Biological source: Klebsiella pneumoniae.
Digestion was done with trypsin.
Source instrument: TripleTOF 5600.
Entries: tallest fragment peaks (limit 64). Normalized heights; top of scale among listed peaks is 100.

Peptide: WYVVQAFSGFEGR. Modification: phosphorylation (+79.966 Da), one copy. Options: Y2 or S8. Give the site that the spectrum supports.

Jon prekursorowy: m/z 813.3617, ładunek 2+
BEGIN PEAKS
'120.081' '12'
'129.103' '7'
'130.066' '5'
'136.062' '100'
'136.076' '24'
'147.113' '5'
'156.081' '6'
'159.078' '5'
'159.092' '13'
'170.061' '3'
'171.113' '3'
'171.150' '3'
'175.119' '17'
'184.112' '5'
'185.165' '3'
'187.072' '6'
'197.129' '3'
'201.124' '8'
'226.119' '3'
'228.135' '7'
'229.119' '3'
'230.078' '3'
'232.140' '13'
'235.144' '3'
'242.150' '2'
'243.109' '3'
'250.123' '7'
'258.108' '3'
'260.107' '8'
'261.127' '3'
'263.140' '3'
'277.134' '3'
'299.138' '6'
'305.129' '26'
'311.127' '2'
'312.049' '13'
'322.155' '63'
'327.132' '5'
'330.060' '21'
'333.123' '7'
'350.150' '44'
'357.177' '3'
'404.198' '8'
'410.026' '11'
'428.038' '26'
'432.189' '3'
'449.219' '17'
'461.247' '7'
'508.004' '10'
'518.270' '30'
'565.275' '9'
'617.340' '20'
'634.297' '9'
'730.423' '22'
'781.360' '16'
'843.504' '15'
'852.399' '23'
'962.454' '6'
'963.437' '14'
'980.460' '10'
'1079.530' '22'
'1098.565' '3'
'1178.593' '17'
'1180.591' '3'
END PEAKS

The modification resides on S8; written in full, WYVVQAFS(ph)GFEGR. Fits S8, not Y2: b2 at 350.150 and b3 at 449.219.

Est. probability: 99%
Peaks accounted for: 120.081 immonium F | 136.076 immonium Y | 159.092 immonium W | 175.119 y1 | 232.140 y2 | 322.155 a2 | 350.150 b2 | 449.219 b3 | 565.275 y5 | 634.297 y6-H3PO4 | 781.360 y7-H3PO4 | 852.399 y8-H3PO4 | 980.460 y9-H3PO4 | 1079.530 y10-H3PO4 | 1178.593 y11-H3PO4
Looks chimeric with: VALQDAGLSVSDINDVILVGGQTR/3 at m/z 814.11, with 171.113 b2 | 461.247 y4 | 518.270 y5 | 617.340 y6 | 730.423 y7 | 843.504 y8